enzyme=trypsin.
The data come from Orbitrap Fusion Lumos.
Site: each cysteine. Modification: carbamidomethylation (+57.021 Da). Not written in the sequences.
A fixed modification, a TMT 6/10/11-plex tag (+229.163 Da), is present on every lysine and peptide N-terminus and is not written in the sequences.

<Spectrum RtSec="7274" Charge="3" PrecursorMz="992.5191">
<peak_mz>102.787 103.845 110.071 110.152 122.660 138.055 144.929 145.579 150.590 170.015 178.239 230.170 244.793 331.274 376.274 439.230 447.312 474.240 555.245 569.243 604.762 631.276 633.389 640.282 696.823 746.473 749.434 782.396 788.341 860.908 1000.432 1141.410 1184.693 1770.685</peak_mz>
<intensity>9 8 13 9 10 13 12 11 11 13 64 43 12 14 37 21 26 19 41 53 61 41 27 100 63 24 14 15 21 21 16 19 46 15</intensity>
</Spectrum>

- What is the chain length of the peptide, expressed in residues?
  Residues: 25.

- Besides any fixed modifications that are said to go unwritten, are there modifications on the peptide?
  Yes, this peptide carries deamidation on N7.

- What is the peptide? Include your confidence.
    EDCPGPN[+0.9840]HAALVTGAAPAQAALWAK - good

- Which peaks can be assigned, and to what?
    640.282 b10++
  696.823 b11++
  604.762 b9++
  569.243 b8++
  1184.693 y9+
  230.170 cleaved tag
  631.276 b10-H2O++
  376.274 y1+
  633.389 y3+
  447.312 y2+
  746.473 y4+
  439.230 internal PAQAA
  788.341 b5+
  860.908 b15++
  474.240 b2+
  1000.432 b7+
  110.071 immonium H